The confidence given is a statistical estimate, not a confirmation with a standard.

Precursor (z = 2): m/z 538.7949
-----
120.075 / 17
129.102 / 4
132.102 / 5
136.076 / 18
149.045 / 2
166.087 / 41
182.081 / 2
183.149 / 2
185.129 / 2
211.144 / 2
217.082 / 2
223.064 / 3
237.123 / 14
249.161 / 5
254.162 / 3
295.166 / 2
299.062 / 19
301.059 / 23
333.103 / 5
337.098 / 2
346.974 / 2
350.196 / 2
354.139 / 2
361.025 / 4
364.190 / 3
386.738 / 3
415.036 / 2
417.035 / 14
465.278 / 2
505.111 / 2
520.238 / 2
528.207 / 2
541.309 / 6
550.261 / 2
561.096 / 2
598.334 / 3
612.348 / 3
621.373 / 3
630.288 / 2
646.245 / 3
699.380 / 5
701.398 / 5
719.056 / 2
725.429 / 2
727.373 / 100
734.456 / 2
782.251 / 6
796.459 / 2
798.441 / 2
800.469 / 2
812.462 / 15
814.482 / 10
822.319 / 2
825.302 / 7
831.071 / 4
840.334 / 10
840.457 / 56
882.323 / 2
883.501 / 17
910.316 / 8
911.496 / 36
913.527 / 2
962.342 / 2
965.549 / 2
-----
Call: DARVVGEIAF, 0.99
Calculated mass: 1075.5662 Da
Error: +8.4 ppm
Matched intensity: 55%
Backbone bonds with an ion: 5 of 9
Protein match: Speriolin-like protein (SPATC1L, Q9H0A9)
Residues: 192-201
Organism: Homo sapiens
Neutral mass: 1075.575 Da
Order not fixed by the main ion series: D1-V5
Peak identities:
* 166.09 = y1
* 185.13 = int. IA
* 237.12 = y2
* 364.19 = b7 2+
* 541.31 = b5
* 598.33 = b6
* 699.38 = a7
* 727.37 = b7
* 812.46 = a8
* 840.46 = b8
* 883.50 = a9
* 911.50 = b9

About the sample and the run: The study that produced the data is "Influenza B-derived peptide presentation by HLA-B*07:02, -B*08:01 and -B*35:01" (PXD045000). Sampled organism(s): Homo sapiens. Recorded for this sample: strain: C1R.B*35:01; material: B-lymphoblastoid cells; genotype: transfected with HLA-B*35:01; treatment: uninfected; extract: HLA class I peptides immunopurified with W6/32 antibody; fraction: pool 3. There was no protease digestion in this experiment. Tandem mass spectra were obtained on Q Exactive.